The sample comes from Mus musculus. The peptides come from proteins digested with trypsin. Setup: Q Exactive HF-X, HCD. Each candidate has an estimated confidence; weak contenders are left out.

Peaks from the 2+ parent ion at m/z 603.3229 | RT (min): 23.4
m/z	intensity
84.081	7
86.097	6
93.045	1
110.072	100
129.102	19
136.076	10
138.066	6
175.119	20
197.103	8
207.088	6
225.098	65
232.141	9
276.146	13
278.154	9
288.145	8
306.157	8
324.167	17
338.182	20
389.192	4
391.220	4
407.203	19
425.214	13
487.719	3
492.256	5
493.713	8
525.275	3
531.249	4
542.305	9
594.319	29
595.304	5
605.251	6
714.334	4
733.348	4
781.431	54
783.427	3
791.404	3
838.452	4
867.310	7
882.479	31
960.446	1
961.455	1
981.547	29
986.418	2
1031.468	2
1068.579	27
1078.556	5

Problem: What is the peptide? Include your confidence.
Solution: HSVTPAAPQAAR
Assignment confidence: 99%
Close rivals: none found

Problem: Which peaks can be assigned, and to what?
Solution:
110.07 H immonium
175.12 y1
197.10 a2
207.09 b2-H2O
225.10 b2
306.16 b3-H2O
324.17 b3
391.22 y8^2
407.20 b4-H2O
425.21 b4
525.28 y5-NH3
542.31 y5
594.32 p-H2O^2
781.43 y8
882.48 y9
981.55 y10
1068.58 y11

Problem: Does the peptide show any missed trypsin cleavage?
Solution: Missed sites: 0.

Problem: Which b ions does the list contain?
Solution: b2, b3 and b4.

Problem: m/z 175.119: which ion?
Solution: That peak, m/z 175.119, is y1: the last residue (R), charge 1+.

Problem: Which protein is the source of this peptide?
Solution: Protein Shroom3 (Shroom3, Q9QXN0), residues 986 to 997.